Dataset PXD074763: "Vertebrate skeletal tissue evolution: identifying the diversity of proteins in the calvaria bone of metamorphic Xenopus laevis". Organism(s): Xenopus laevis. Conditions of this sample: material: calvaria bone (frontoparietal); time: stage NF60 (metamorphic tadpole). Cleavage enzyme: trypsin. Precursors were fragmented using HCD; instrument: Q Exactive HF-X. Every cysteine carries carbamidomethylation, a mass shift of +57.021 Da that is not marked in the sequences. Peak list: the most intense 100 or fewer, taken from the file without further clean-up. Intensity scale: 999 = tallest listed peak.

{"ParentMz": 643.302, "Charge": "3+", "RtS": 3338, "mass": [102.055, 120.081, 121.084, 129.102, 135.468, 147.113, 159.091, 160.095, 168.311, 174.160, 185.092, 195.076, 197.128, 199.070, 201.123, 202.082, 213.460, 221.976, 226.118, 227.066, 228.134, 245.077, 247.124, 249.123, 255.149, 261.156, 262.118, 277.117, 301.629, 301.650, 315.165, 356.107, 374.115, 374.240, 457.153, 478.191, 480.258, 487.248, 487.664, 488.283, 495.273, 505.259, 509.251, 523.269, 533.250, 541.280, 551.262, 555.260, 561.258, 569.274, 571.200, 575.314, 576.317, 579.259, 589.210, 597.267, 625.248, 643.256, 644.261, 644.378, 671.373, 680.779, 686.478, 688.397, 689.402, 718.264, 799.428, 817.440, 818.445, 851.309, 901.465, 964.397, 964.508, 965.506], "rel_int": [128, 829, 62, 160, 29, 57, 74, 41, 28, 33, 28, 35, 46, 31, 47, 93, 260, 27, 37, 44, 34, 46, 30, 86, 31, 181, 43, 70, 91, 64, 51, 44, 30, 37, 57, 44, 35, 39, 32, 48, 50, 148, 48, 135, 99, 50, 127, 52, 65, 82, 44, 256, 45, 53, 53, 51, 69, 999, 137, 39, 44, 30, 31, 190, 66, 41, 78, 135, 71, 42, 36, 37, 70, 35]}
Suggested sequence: EDETNFDLFEISNINK - 99%
Intensity explained: 51%
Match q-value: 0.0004
Precursor neutral mass: 1926.884 Da
Order not shown by the fragments: E1-D2, T4-N5, F6-D7
Peaks accounted for: 147.113 [y1], 261.156 [y2], 374.240 [y3], 488.283 [y4], 575.314 [y5], 688.397 [y6], 817.440 [y7], 964.508 [y8], 245.077 [b2], 374.115 [b3], 589.210 [b5], 851.309 [b7], 964.397 [b8], 129.102 [y1-H2O], 671.373 [y6-NH3], 799.428 [y7-H2O], 227.066 [b2-H2O], 356.107 [b3-H2O], 457.153 [b4-H2O], 571.200 [b5-H2O], 718.264 [b6-H2O], 102.055 [a1], 201.123 [internal IS], 202.082 [internal SN], 228.134 [internal NI], 249.123 [internal FE-CO], 262.118 [internal NF], 277.117 [internal FE], 315.165 [internal ISN], 478.191 [internal TNFD], 120.081 [immonium F], 121.084 [immonium F+i], 576.317 [y5+i], 689.402 [y6+i], 818.445 [y7+i], 965.506 [y8+i]